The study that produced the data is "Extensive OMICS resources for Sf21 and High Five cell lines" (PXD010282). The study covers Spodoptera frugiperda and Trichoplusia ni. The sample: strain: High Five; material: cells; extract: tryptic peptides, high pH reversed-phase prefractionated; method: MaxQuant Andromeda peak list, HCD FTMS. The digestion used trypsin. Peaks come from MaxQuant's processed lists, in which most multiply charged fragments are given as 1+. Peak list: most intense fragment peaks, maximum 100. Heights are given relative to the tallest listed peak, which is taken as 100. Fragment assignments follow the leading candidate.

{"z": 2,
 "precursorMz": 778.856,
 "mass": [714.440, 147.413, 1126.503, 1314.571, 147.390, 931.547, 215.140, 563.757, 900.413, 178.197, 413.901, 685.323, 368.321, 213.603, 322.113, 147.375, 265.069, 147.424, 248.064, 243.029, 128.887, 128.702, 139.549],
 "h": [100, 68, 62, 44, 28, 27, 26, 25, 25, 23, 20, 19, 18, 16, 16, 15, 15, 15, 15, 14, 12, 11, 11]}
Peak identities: y6 (685.32) | y8 (900.41) | y10 (1126.50) | y10^2 (563.76) | y12 (1314.57) | a2 (215.14)
Proposed peptide: ELTSPESQSYNSSK
ID confidence: high
Close rivals: none
Mods: none
Calculated mass: 1555.7002 Da
Intensity explained: 32%
Protein match: Probable serine/threonine-protein kinase tsuA (LOC113497629, A0A7E5VXG7)
Precursor neutral mass: 1555.697 Da
Order taken from the database: E1-L2, T3-S4, P5-E6, S7-Q8, S9-K14